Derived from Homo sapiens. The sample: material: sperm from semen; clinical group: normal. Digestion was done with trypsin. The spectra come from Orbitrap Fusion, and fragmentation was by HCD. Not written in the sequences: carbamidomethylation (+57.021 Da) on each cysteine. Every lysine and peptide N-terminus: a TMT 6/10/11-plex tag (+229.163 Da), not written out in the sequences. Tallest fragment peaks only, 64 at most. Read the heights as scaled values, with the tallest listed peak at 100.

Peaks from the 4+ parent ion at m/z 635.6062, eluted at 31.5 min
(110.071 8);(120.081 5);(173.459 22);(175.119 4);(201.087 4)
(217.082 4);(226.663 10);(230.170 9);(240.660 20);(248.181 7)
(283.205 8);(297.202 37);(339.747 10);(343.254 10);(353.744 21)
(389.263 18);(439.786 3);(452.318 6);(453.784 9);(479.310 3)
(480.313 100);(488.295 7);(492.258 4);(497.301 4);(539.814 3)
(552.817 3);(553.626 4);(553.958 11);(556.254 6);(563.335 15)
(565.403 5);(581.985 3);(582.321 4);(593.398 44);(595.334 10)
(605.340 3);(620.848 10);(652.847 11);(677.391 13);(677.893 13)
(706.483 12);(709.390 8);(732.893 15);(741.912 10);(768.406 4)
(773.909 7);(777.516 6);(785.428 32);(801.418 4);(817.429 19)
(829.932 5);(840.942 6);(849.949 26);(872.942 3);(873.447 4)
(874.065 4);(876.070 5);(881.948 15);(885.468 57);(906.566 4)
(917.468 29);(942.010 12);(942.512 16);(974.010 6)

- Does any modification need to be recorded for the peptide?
  Yes, it is modified: oxidation on M16.

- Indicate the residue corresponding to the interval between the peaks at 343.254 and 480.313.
  The distance between the peaks is 137.059, which fits the residue mass of histidine (H), 137.059.

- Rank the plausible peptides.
  LHLLAESEIDKYLYAM(+15.99)R
Probability: 99%

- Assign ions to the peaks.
  H immonium: 110.071
y1: 175.119
int AE: 201.087
int ES: 217.082
cleaved tag: 230.170
b2^2+: 240.660
b3^2+: 297.202
b1: 343.254
b4^2+: 353.744
b5^2+: 389.263
a2: 452.318
b6^2+: 453.784
b2: 480.313
b7-18^2+: 488.295
y4-64: 492.258
b7^2+: 497.301
b8-18^2+: 552.817
y4: 556.254
y7-64^2+: 563.335
a3: 565.403
b3: 593.398
y7^2+: 595.334
y5-64: 605.340
y8-64^2+: 620.848
y8^2+: 652.847
y9-64^2+: 677.391
y9-64^2+ 13C: 677.893
b4: 706.483
y9^2+: 709.390
y10-64^2+: 741.912
y6-64: 768.406
y10^2+: 773.909
b5: 777.516
y11-64^2+: 785.428
y11^2+: 817.429
y12-64^2+: 849.949
y12-18^2+: 872.942
y12-18^2+ 13C: 873.447
y12^2+: 881.948
y13-64^2+: 885.468
b6: 906.566
y13^2+: 917.468
y14-64^2+: 942.010
y14-64^2+ 13C: 942.512
y14^2+: 974.010

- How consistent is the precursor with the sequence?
  The calculated value is m/z 635.6053, and the resulting error is +1.4 ppm.

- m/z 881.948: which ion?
  m/z 881.948 is y12^2+: the last 12 residues (ESEIDKYLYAMR), charge 2+.

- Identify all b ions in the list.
  b1, b2, b3, b4, b5, b6 and b7.

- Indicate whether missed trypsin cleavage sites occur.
  The number of missed sites is 1: after K11.